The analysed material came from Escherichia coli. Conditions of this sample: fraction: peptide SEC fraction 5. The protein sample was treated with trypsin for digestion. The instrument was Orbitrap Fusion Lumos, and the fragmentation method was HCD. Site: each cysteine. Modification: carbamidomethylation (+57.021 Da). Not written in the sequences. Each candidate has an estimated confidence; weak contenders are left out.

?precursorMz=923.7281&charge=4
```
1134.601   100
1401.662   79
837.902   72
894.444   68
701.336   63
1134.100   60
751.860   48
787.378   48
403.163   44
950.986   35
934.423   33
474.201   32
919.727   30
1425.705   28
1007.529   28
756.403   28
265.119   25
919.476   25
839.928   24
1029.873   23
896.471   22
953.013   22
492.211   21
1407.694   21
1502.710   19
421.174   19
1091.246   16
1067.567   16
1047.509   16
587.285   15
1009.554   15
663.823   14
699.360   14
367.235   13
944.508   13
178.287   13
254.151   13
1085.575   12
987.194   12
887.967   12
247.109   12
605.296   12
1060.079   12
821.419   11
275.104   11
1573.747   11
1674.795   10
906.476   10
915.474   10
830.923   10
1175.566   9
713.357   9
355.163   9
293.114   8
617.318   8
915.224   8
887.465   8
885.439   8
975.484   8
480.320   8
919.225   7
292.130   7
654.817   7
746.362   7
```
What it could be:
* EYQAIEQLAE[+14.0157]HVPGVLLLTATPEQLGMESHFAR (prob. 0.75)
* EYQAIE[+14.0157]QLAEHVPGVLLLTATPEQLGMESHFAR (prob. 0.10)
The site of the modification is ambiguous.
Organism: Escherichia coli
Ion assignments under the best match:
254.151	VPG internal
265.119	a2
275.104	b2-H2O
292.130	YQ internal
293.114	b2
355.163	PEQ internal
367.235	PGVL internal
403.163	b3-H2O
421.174	b3
474.201	b4-H2O
480.320	PGVLL internal
492.211	b4
587.285	b5-H2O
605.296	b5
617.318	y5
654.817	b11-H2O²⁺
663.823	b11²⁺
701.336	y12²⁺
713.357	b12²⁺
746.362	y6
751.860	y13²⁺
756.403	y21³⁺
787.378	y14²⁺
830.923	b15-H2O²⁺
837.902	y15²⁺
839.928	b15²⁺
885.439	y16-H2O²⁺
887.465	b16-H2O²⁺
887.967	b16-H2O²⁺ M+1
894.444	y16²⁺
896.471	b16²⁺
906.476	y25³⁺
919.225	precursor-H2O⁴⁺
919.476	precursor-NH3⁴⁺
919.727	precursor-NH3⁴⁺ M+1
934.423	y8
944.508	b17-NH3²⁺
950.986	y17²⁺
953.013	b17²⁺
975.484	b8
1007.529	y18²⁺
1009.554	b18²⁺
1029.873	y28³⁺
1047.509	y9
1060.079	b19²⁺
1067.567	y29³⁺
1085.575	y20²⁺
1091.246	y30³⁺
1134.100	y21²⁺
1134.601	y21²⁺ M+1
1175.566	y10
1401.662	y12
1407.694	b12-H2O
1425.705	b12
1502.710	y13
1573.747	y14
1674.795	y15